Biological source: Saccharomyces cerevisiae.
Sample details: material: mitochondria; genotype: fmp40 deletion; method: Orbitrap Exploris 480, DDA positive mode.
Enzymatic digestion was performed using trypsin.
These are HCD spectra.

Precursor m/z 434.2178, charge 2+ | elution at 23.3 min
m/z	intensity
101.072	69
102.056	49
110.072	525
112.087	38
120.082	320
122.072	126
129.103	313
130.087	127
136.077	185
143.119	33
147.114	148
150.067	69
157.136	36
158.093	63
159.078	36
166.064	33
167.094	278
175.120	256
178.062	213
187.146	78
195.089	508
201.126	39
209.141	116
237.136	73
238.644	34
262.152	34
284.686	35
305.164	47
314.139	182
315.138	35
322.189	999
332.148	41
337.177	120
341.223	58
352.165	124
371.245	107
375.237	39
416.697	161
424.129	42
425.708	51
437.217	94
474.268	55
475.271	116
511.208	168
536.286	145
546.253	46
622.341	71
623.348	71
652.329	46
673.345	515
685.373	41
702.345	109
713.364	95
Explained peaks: 110.072 (imm. H); 112.087 (imm. R-NH3); 120.082 (imm. F); 158.093 (y1-NH3); 167.094 (a2); 175.120 (y1); 195.089 (b2); 209.141 (HV-CO internal); 237.136 (HV internal); 305.164 (y2-NH3); 314.139 (b3-H2O); 322.189 (y2); 332.148 (b3); 337.177 (y5(2+)); 352.165 (HVD internal); 425.708 (prec-NH3(2+)); 437.217 (y3); 536.286 (y4); 673.345 (y5)
Candidate sequences:
1) GHHVDFR (0.99)
Molecular formula: C38H54N14O10
Theoretical neutral mass: 866.4147 Da
Matched intensity: 61%
From protein: Heat shock protein 78, mitochondrial (HSP78, P33416)
Observed mass: 866.421 Da
Specificity: one end was not made by the enzyme